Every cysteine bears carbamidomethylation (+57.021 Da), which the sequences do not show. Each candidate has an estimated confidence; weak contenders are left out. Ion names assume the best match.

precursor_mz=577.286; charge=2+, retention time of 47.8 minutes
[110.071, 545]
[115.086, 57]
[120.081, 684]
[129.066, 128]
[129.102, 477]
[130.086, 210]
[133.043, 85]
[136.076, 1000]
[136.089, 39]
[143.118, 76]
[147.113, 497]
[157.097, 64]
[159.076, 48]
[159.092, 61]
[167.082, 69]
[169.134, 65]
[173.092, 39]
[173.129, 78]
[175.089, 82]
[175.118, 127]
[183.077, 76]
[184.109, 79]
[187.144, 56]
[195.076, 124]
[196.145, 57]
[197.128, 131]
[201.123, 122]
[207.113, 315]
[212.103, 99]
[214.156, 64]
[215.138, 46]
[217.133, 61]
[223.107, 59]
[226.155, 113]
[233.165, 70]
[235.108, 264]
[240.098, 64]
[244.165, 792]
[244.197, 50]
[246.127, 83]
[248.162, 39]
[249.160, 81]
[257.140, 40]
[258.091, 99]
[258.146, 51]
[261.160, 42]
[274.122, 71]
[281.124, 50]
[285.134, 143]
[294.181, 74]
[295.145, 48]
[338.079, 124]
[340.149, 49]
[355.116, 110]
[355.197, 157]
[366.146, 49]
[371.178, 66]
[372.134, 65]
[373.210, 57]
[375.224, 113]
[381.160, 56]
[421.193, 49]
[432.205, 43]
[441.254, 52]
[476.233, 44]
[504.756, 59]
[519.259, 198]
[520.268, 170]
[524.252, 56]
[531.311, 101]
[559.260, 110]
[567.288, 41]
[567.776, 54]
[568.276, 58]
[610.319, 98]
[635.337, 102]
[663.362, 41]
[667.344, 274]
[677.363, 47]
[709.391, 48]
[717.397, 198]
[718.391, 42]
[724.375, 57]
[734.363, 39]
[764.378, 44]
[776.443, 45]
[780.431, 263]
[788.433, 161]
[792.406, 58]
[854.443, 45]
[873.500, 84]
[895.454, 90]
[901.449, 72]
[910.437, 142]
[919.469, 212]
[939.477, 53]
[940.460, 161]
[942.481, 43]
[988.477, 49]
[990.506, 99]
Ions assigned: immonium Y at 136.076; y1 at 147.113; y1-H2O at 129.102; a2 at 207.113; b2 at 235.108; y8 at 919.469; y1-NH3 at 130.086; y6 at 717.397; y7 at 788.433; y3 at 375.224; y5 at 531.311; y9 at 990.506; y8-H2O at 901.449; int. AMA at 274.122; immonium W at 159.092; prec-H2O^2 at 568.276; y2-H2O at 258.146; b3 at 366.146
Rank 1: YAMAWGVVEK (firm, 99%)
Modifications: none; Molecular formula: C54H80N12O14S; Monoisotopic mass: 1152.5638 Da; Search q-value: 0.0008; From protein: Serine beta-lactamase-like protein LACTB, mitochondrial (Lactb, Q9EP89); Protein positions: 464-473; Observed mass: 1152.557 Da; Residues whose order the peaks leave open: G6-V7, V8-E9

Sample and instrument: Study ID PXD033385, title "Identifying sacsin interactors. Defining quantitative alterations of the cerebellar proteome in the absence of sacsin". Organisms in this study: Homo sapiens and Mus musculus. Sample conditions: strain: C57BL/6; material: cerebellum; genotype: wild type; extract: whole tissue lysate (8 M urea); method: Orbitrap Exploris 480. Proteolytic enzyme: trypsin. MS/MS fragmentation: HCD.